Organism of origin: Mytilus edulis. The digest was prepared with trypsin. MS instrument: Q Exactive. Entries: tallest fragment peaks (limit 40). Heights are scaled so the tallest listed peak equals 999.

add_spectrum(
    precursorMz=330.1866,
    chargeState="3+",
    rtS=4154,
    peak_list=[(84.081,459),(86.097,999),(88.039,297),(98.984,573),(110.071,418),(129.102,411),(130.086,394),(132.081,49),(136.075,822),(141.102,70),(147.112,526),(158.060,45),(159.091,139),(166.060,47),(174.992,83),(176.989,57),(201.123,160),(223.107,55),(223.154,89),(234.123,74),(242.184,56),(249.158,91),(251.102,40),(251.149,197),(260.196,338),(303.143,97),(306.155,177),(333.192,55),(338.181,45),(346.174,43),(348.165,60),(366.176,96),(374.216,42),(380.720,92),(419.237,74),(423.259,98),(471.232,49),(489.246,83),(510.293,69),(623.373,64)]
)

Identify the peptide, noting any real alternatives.
DLHLSYLK
Chance of being right: 0.99

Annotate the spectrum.
147.112 y1; 260.196 y2; 423.259 y3; 510.293 y4; 623.373 y5; 380.720 y6(2+); 366.176 b3; 129.102 y1-H2O; 130.086 y1-NH3; 242.184 y2-H2O; 348.165 b3-H2O; 88.039 a1; 201.123 a2; 338.181 a3; 223.107 int(SY-CO); 223.154 int(LH-CO); 251.102 int(SY); 251.149 int(LH); 84.081 immonium K-NH3; 86.097 immonium L/I; 110.071 immonium H; 136.075 immonium Y

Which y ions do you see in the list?
y1, y2, y3, y4, y5 and y6.

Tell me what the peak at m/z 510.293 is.
At m/z 510.293 the ion is y4, which denotes the last 4 residues (SYLK), charge 1+.